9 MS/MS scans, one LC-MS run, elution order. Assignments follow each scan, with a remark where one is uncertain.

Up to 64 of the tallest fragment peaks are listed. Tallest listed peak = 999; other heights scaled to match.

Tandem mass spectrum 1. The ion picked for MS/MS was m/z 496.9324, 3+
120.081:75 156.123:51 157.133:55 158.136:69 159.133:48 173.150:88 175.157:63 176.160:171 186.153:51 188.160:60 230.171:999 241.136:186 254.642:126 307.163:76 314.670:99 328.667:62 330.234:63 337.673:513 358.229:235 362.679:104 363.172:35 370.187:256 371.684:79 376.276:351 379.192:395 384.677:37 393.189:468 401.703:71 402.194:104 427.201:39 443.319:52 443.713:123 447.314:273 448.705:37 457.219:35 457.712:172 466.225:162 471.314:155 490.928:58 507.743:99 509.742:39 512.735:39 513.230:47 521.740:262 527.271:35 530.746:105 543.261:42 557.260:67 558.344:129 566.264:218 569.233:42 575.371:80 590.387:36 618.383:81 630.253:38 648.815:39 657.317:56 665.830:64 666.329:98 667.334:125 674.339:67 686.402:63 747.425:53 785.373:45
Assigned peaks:
  120.081 immonium F
  230.171 whole tag
  330.234 a(1)
  358.229 b(1)
  376.276 y(1)
  427.201 y(5)-18^2+
  443.319 a(2)
  447.314 y(2)
  471.314 b(2)
  490.928 precursor-18^3+
  509.742 y(6)^2+
  558.344 y(3)-17
  575.371 y(3)
  590.387 a(3)
  618.383 b(3)
  686.402 y(4)-18
  785.373 b(4)
Top hit: (tmt)-QLFEEQAK(tmt), carrying a calcium ion in place of two protons (+37.947 Da) at an undetermined site
Chance of being right: 90%

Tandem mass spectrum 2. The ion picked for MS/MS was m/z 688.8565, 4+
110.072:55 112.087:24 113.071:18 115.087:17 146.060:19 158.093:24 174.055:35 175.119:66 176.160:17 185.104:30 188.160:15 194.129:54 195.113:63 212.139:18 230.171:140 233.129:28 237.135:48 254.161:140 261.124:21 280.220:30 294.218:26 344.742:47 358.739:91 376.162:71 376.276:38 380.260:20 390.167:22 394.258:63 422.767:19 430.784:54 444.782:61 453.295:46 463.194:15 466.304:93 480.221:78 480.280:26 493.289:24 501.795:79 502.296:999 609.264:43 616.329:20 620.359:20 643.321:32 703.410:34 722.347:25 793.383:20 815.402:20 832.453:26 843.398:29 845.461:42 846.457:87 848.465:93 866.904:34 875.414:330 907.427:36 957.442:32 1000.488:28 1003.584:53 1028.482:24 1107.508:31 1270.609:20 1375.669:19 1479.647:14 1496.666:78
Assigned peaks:
  112.087 immonium R-17
  158.093 y(1)-17
  175.119 y(1)
  230.171 whole tag
  233.129 internal PY-28
  254.161 internal PR
  261.124 internal PY
  294.218 b(1)^2+
  358.739 b(2)^2+
  376.162 y(2)-17
  390.167 internal PYE
  394.258 b(3)^2+
  444.782 b(4)^2+
  463.194 y(3)-17
  480.221 y(3)
  493.289 b(5)-18^2+
  502.296 b(5)^2+
  609.264 y(4)
  620.359 b(7)-17^2+
  643.321 internal PRPYE
  722.347 y(5)
  793.383 y(6)
  866.904 y(14)-17^2+
  875.414 y(14)^2+
  907.427 y(7)
  1003.584 b(5)
  1107.508 y(9)
  1479.647 y(12)-17
  1496.666 y(12)
Top hit: (tmt)-K(tmt)EATDPRPYEAENAIESW(diox)R
Chance of being right: 90%

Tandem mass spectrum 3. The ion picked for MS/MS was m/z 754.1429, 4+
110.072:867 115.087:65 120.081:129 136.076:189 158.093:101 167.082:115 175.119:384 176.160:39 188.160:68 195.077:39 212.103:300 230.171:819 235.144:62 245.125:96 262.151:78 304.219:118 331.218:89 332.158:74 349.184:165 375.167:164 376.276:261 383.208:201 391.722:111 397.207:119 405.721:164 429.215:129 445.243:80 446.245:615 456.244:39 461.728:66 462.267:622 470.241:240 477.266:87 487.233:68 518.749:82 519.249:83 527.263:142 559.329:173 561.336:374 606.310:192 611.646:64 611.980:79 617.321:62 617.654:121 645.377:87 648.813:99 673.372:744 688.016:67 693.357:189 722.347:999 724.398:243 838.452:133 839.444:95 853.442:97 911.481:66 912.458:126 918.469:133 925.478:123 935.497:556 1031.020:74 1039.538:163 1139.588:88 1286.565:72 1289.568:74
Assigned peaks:
  110.072 immonium H
  136.076 immonium Y
  158.093 y(1)-17
  175.119 y(1)
  212.103 internal PN
  230.171 whole tag
  245.125 y(2)-17
  262.151 y(2)
  331.218 b(1)
  332.158 y(3)-17
  349.184 y(3)
  375.167 internal PNY
  397.207 b(5)-17^2+
  405.721 b(5)^2+
  445.243 y(4)-17
  446.245 b(2)
  461.728 b(6)-17^2+
  462.267 y(4)
  470.241 b(6)^2+
  518.749 b(7)^2+
  519.249 b(7)^2+ M+1
  559.329 b(3)
  561.336 y(5)
  617.654 b(13)^3+
  645.377 a(4)
  673.372 b(4)
  724.398 y(6)
  918.469 y(8)-17
  935.497 y(8)
  1031.020 b(15)-18^2+
Top hit: (tmt)-TDLNHEN(-nh3)LK(tmt)GGDDLDPNYVLSSR
Chance of being right: 30%

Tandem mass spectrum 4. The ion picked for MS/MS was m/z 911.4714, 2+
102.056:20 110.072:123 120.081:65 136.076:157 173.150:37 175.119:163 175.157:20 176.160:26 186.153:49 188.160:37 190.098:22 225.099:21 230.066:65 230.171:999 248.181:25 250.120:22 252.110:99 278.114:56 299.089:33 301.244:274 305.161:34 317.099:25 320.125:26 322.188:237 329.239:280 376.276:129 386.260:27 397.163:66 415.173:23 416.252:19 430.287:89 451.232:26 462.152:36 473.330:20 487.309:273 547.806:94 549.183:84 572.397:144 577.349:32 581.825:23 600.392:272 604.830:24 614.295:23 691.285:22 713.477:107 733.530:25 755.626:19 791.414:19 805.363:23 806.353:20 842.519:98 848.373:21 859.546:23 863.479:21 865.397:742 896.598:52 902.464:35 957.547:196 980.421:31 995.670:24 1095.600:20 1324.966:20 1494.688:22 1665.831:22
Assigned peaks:
  102.056 immonium E
  110.072 immonium H
  120.081 immonium F
  136.076 immonium Y
  175.119 y(1)
  230.171 whole tag
  250.120 internal NY-28
  252.110 internal HN
  278.114 internal NY
  301.244 a(1)
  305.161 y(2)-17
  322.188 y(2)
  329.239 b(1)
  415.173 internal HNY
  430.287 b(2)
  451.232 y(3)
  487.309 b(3)
  547.806 b(8)^2+
  572.397 a(4)
  600.392 b(4)
  604.830 b(9)^2+
  614.295 y(4)
  713.477 b(5)
  842.519 b(6)
  848.373 y(6)-17
  865.397 y(6)
  902.464 precursor-18^2+
  957.547 b(7)
  980.421 y(7)
Top hit: (tmt)-VTGLLEN(deam)HNYEFR
Chance of being right: 99%

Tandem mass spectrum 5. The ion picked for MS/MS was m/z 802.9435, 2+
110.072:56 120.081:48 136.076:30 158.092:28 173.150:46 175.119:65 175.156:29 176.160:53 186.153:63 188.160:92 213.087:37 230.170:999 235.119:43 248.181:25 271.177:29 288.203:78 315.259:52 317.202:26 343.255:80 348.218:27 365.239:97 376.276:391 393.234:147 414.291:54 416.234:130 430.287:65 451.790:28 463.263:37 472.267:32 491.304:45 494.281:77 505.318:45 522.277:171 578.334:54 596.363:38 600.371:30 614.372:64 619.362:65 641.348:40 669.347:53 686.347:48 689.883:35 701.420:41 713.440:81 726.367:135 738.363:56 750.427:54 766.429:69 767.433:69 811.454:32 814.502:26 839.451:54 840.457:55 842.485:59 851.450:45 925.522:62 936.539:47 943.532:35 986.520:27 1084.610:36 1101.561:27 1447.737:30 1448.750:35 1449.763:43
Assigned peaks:
  120.081 immonium F
  136.076 immonium Y
  230.170 whole tag
  365.239 a(1)
  376.276 y(1)
  393.234 b(1)
  494.281 a(2)
  505.318 y(2)
  522.277 b(2)
  619.362 y(3)
  641.348 a(3)
  669.347 b(3)
  726.367 b(4)
  766.429 y(4)
  811.454 a(5)
  839.451 b(5)
  840.457 b(5) M+1
  936.539 y(6)
  986.520 b(6)
Top hit: (tmt)-YEFGIFNQ(deam)K(tmt)
Chance of being right: 98%

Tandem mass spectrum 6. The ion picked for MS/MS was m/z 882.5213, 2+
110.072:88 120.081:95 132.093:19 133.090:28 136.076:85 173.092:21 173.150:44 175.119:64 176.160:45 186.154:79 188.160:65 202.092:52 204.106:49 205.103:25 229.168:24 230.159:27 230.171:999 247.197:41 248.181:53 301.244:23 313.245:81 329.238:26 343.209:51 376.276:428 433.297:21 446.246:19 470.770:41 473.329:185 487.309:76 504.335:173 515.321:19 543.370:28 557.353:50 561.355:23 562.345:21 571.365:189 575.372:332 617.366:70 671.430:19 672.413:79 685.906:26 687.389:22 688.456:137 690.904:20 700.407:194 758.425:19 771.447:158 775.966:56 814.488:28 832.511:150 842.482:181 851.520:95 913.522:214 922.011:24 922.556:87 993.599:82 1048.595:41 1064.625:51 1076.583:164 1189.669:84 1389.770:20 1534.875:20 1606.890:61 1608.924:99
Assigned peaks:
  136.076 immonium Y
  230.171 whole tag
  376.276 y(1)
  487.309 y(2)-17
  504.335 y(2)
  543.370 a(2)
  571.365 b(2)
  575.372 y(3)
  671.430 y(4)-17
  672.413 a(3)
  688.456 y(4)
  700.407 b(3)
  771.447 b(4)
  814.488 a(5)
  842.482 b(5)
  851.520 y(5)
  913.522 b(6)
  922.556 y(6)
  993.599 y(7)
  1048.595 a(7)
  1064.625 y(8)
  1076.583 b(7)
  1189.669 b(8)
Top hit: (tmt)-IK(succ)EAAAYIAQK(tmt)
Chance of being right: 90%

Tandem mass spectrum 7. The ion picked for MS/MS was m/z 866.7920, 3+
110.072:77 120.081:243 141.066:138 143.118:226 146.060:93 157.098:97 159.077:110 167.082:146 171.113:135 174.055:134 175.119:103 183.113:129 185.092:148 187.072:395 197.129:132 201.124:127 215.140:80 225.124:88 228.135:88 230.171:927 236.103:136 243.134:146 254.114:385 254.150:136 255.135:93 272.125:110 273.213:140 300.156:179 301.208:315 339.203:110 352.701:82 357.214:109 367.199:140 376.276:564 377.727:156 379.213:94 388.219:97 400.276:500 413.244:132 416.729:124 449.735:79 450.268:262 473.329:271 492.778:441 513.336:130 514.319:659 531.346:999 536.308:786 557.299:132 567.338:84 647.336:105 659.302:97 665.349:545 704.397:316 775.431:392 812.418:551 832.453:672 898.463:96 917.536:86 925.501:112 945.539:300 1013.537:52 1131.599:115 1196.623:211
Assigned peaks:
  120.081 immonium F
  141.066 internal SA-18
  143.118 internal GI-28
  157.098 internal PS-28
  159.077 internal SA
  167.082 internal PS-18
  171.113 internal GI
  183.113 internal LS-18
  185.092 internal PS
  187.072 internal GE
  201.124 internal LS
  215.140 internal EL-28
  225.124 internal EL-18
  228.135 internal GIG
  230.171 whole tag
  243.134 internal EL
  254.114 internal PSS-18
  272.125 internal PSS
  273.213 a(1)
  300.156 internal IGE
  301.208 b(1)
  376.276 y(1)
  400.276 b(2)
  514.319 b(3)
  536.308 y(2)
  647.336 y(3)-18
  665.349 y(3)
  704.397 b(4)
  775.431 b(5)
  812.418 y(4)
  832.453 b(6)
  917.536 a(7)
  925.501 y(5)
  945.539 b(7)
  1131.599 b(9)
  1196.623 y(8)
Top hit: (tmt)-AVNW(kyn)AGIGELSAPSSLFEC(cam)K(tmt)
Chance of being right: 90%

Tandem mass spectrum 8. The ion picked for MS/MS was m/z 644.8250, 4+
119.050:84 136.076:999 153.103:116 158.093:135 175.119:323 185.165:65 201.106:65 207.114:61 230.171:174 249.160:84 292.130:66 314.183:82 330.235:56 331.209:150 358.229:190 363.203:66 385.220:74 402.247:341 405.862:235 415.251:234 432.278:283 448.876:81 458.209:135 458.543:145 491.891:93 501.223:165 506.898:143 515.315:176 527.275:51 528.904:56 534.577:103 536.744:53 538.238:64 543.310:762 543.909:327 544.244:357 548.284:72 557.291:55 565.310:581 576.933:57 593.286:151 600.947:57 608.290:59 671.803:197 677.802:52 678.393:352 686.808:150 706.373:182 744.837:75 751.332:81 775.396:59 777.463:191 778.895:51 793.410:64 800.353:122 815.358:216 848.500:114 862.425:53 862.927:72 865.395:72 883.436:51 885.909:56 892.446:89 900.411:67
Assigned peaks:
  136.076 immonium Y
  158.093 y(1)-17
  175.119 y(1)
  230.171 whole tag
  292.130 internal QY
  314.183 y(3)-17
  330.235 a(1)
  331.209 y(3)
  358.229 b(1)
  385.220 y(4)-17
  402.247 y(4)
  415.251 b(2)
  515.315 a(3)
  543.310 b(3)
  548.284 y(5)-17
  565.310 y(5)
  678.393 y(6)
  706.373 b(4)
  775.396 b(5)-18
  777.463 y(7)
  793.410 b(5)
  848.500 y(8)
  883.436 y(16)-18^2+
  892.446 y(16)^2+
Top hit: (tmt)-QGQYSPMAIEEQVAVIYAGVR, carrying a calcium ion in place of two protons (+37.947 Da) at an undetermined site
Chance of being right: 90%

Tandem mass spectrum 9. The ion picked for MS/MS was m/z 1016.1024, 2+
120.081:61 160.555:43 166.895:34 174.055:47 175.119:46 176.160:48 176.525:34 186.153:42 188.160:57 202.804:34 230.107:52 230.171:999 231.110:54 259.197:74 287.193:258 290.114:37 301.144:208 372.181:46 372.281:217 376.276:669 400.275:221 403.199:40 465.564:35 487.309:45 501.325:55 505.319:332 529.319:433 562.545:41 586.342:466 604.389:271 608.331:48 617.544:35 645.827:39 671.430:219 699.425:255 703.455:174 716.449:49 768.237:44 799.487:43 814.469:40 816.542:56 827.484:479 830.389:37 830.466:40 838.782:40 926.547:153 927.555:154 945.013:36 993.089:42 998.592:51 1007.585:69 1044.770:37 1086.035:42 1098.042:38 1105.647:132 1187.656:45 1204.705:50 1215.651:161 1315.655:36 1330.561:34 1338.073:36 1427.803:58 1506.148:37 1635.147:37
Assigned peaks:
  230.171 whole tag
  259.197 a(1)
  287.193 b(1)
  290.114 internal AW(diox)
  372.281 a(2)
  376.276 y(1)
  400.275 b(2)
  403.199 internal AW(diox)L
  487.309 y(2)-18
  501.325 a(3)
  505.319 y(2)
  529.319 b(3)
  586.342 b(4)
  604.389 y(3)
  671.430 a(5)
  699.425 b(5)
  703.455 y(4)
  799.487 a(6)
  816.542 y(5)
  827.484 b(6)
  926.547 b(7)
  927.555 b(7) M+1
  1007.585 precursor-17^2+
  1105.647 y(7)
  1187.656 a(9)
  1204.705 y(8)
  1215.651 b(9)
  1427.803 b(11)
Top hit: (tmt)-GLEGLQVAW(diox)LVVEK(tmt)
Chance of being right: 90%

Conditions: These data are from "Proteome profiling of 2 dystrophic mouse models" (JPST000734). The sample was sourced from Mus musculus. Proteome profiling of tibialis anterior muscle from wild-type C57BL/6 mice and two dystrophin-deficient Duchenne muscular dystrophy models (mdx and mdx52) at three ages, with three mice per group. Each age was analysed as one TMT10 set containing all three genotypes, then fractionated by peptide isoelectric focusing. Recorded for this sample: strain: C57BL/6 background; material: tibialis anterior muscle; health: mixed: healthy and Duchenne muscular dystrophy models; time: 80 weeks of age; multiplexed genotypes: wild type, mdx, mdx52 (3 mice each); fraction: IEF fraction 53. Cleaved with trypsin. Run on Q Exactive, fragmented with HCD.